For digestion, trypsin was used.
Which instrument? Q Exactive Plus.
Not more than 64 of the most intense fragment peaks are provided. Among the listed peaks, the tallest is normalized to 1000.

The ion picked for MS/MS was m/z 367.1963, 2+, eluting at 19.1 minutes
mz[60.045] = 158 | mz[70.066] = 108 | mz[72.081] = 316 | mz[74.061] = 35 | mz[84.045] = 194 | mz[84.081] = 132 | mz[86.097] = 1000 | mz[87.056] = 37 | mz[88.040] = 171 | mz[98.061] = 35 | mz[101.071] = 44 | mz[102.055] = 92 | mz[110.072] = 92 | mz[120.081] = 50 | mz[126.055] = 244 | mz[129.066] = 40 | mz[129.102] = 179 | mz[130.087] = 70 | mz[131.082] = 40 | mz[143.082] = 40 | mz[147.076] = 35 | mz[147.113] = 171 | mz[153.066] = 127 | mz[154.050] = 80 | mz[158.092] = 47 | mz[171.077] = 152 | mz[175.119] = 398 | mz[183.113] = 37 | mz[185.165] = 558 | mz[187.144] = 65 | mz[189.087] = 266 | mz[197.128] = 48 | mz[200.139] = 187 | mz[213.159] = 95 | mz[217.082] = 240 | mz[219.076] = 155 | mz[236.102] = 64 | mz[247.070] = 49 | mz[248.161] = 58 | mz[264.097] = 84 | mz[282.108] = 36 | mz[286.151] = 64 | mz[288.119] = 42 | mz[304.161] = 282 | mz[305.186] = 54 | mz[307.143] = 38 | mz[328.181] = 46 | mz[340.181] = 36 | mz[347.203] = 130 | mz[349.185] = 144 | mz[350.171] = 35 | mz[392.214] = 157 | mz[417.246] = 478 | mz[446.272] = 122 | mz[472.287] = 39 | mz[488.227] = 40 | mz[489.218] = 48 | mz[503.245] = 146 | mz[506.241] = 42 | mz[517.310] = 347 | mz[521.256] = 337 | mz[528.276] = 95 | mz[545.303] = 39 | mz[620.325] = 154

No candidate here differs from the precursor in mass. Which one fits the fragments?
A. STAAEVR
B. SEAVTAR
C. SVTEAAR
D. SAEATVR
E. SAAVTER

The answer is B. Counting the matched b and y ions gives 3 for A, 6 for B, 2 for C, 3 for D and 2 for E.

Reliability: 99%
Peak annotations: 60.045 = a(1), 72.081 = immonium V, 74.061 = immonium T, 84.045 = immonium E-H2O, 102.055 = immonium E, 158.092 = y(1)-NH3, 175.119 = y(1), 189.087 = a(2), 217.082 = b(2), 288.119 = b(3), 347.203 = y(3), 446.272 = y(4), 517.310 = y(5)